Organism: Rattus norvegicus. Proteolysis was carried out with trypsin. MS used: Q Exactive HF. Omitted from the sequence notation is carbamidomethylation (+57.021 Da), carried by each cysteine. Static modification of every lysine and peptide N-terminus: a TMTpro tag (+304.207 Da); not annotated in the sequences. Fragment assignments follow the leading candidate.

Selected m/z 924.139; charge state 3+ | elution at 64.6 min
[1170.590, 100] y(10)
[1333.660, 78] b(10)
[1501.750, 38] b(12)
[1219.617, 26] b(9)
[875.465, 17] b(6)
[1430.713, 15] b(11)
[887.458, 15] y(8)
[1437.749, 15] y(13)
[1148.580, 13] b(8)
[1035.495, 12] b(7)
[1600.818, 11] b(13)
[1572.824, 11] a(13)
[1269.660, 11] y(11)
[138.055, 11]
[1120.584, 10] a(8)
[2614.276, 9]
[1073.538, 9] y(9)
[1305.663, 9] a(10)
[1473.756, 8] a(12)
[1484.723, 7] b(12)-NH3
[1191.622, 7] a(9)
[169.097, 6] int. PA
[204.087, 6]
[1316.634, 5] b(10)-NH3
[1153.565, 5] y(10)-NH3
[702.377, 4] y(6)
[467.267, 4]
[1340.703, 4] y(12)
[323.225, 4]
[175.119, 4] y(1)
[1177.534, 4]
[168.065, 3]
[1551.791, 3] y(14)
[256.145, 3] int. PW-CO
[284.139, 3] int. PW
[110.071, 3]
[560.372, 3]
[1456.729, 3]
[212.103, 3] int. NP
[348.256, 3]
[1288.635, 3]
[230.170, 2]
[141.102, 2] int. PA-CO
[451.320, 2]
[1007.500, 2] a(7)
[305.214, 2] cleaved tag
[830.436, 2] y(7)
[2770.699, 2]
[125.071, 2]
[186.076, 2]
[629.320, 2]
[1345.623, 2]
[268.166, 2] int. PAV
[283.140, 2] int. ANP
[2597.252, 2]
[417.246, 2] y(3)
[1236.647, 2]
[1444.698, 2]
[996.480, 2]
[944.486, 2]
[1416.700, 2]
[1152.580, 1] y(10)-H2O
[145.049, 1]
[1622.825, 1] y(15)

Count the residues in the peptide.
The peptide is 23 residues long.

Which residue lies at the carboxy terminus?
The residue is arginine (R).

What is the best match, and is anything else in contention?
RGNAGDCLANPAVPWGQGVEIER [99%]

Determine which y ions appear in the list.
y1, y3, y6, y7, y8, y9, y10, y11, y12, y13, y14 and y15.